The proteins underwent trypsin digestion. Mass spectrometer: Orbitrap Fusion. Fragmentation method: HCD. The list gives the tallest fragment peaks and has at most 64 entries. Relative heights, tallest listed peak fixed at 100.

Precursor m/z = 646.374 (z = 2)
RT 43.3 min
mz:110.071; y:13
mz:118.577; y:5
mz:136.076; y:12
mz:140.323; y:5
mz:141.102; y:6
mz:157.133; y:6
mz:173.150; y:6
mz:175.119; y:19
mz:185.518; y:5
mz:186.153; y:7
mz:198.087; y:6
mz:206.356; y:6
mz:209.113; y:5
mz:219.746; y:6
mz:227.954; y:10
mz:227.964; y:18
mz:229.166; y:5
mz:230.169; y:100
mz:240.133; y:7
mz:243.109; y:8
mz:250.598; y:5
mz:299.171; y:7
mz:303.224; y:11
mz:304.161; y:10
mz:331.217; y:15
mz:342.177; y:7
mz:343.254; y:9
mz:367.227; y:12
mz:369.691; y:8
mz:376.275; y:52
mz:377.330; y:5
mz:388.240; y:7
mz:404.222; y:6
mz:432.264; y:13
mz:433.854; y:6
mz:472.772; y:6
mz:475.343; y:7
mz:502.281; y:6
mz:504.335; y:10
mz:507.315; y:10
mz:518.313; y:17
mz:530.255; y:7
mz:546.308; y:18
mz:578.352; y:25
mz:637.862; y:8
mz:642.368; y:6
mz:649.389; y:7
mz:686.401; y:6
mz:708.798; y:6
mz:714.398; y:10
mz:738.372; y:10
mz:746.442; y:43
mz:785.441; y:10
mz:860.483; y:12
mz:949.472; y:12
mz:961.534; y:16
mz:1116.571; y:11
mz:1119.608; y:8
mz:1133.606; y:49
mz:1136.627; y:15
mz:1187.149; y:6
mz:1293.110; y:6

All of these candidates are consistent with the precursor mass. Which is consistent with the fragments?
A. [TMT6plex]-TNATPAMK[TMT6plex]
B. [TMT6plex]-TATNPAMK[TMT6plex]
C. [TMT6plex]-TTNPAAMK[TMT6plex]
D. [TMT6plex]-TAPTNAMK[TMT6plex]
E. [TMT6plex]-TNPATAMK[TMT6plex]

C - [TMT6plex]-TTNPAAMK[TMT6plex]. Matched b and y ions by option: 7 for A, 7 for B, 12 for C, 7 for D and 7 for E.

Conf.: 99%
Assignments:
- y1, 376.275
- y2, 507.315
- y3, 578.352
- y4, 649.389
- y5, 746.442
- y6, 860.483
- y7, 961.534
- b1, 331.217
- b2, 432.264
- b3, 546.308
- b5, 714.398
- b6, 785.441
- a1, 303.224
- a3, 518.313
- a5, 686.401
- prec-NH3++, 637.862
- internal-PAA, 240.133
- whole tag, 230.169